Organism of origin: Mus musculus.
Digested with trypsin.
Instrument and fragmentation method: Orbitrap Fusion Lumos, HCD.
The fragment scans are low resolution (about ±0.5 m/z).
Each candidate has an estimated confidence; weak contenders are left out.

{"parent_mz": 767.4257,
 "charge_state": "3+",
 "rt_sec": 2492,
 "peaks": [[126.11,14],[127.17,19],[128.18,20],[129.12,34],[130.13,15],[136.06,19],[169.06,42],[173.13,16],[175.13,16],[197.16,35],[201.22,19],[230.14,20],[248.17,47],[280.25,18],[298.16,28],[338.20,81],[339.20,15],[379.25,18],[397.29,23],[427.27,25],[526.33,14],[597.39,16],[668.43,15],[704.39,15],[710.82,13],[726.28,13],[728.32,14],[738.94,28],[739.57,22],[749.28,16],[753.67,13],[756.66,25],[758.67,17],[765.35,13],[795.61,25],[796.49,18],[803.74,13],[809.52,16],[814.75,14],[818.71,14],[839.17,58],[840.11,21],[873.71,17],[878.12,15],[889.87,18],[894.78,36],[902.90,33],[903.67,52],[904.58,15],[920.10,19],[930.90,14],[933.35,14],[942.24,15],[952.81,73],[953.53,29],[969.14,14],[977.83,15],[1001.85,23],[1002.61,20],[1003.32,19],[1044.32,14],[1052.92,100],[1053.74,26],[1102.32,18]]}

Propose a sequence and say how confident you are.
PVTVVQSIGTEVIGTLRPDYR (near certain, 99%)

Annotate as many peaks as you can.
| m/z | ion |
|---|---|
| 175.13 | y1 |
| 338.20 | y2 |
| 710.82 | y12++ |
| 738.94 | y13++ |
| 795.61 | y14++ |
| 839.17 | y15++ |
| 902.90 | y16++ |
| 952.81 | y17++ |
| 1052.92 | y19++ |
| 1102.32 | y20++ |
| 197.16 | b2 |
| 298.16 | b3 |
| 397.29 | b4 |
| 280.25 | b3-H2O |
| 379.25 | b4-H2O |
| 169.06 | a2 |
| 136.06 | immonium Y |